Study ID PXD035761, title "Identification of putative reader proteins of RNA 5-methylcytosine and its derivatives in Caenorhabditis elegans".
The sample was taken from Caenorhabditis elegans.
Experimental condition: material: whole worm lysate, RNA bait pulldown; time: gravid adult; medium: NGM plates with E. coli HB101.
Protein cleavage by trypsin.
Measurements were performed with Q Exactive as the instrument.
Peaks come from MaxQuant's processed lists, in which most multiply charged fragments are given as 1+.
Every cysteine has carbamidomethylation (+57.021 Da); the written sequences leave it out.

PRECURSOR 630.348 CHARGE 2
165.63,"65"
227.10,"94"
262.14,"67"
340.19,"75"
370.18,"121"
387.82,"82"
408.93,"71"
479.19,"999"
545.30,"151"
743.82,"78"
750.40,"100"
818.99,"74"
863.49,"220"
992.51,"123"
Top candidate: LGPELLEVFDK
Reliability: firm, 99%
Monoisotopic mass: 1258.6809 Da | Intensity explained: 32% | Bond coverage: 5 of 10 | Organism: Caenorhabditis elegans | Neutral mass: 1258.681 Da | Stretches of unproven order: L1-G2, L6-F9, D10-K11
Annotation:
165.63,"65" ?
227.10,"94" ?
262.14,"67" y2
340.19,"75" int. PEL
370.18,"121" ?
387.82,"82" ?
408.93,"71" ?
479.19,"999" ?
545.30,"151" y9^2
743.82,"78" ?
750.40,"100" y6
818.99,"74" ?
863.49,"220" y7
992.51,"123" y8